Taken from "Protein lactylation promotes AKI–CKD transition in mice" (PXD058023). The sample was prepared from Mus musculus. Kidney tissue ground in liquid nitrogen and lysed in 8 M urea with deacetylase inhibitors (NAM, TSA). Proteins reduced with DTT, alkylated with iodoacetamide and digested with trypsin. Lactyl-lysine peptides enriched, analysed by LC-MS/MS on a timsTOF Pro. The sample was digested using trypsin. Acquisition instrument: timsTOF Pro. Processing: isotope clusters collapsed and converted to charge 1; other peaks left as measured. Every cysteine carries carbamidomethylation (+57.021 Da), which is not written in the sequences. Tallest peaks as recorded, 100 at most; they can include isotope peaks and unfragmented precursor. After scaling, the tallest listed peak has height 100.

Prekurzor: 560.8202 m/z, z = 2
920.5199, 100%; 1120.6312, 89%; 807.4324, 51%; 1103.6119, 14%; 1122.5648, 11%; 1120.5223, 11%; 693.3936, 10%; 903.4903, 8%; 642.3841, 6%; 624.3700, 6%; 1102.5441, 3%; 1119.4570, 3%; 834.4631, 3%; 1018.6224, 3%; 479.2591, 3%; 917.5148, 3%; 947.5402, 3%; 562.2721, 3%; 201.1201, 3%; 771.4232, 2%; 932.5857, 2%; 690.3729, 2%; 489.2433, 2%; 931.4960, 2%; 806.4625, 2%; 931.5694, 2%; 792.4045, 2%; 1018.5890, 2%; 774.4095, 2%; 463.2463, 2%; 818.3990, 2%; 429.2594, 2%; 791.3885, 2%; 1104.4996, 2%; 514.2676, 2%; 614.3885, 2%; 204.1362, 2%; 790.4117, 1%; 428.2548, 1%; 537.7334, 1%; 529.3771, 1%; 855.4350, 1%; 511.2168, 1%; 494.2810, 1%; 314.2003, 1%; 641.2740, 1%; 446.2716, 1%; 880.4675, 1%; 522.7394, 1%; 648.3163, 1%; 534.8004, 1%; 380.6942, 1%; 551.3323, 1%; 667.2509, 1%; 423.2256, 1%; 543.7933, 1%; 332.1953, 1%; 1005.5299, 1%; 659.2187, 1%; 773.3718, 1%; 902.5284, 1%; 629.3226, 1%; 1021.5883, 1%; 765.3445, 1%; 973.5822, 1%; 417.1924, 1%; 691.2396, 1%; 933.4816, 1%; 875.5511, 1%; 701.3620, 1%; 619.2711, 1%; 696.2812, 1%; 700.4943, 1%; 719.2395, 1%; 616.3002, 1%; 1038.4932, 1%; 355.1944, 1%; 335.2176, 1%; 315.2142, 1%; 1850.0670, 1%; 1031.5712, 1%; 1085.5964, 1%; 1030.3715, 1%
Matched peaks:
- y_2, 204.1362
- y_3, 332.1953
- y_4, 479.2591
- y_5, 693.3936
- y_6, 807.4324
- y_7, 920.5199
- b_2, 201.1201
- b_4, 428.2548
- b_5, 642.3841
- b_7, 917.5148
- y_6-NH3, 790.4117
- y_7-NH3, 903.4903
- b_5-H2O, 624.3700
- a_5, 614.3885
- p, 1120.6312
Possible sequences: {"TVINK[hydroxyisobutyryl]FQGK": "90%"}
Modifications: hydroxyisobutyrylation on K5
Formula: C51H85N13O15
Theoretical neutral mass: 1119.6288 Da
Observed mass: 1119.626 Da
Peptide ends: one end was not made by the enzyme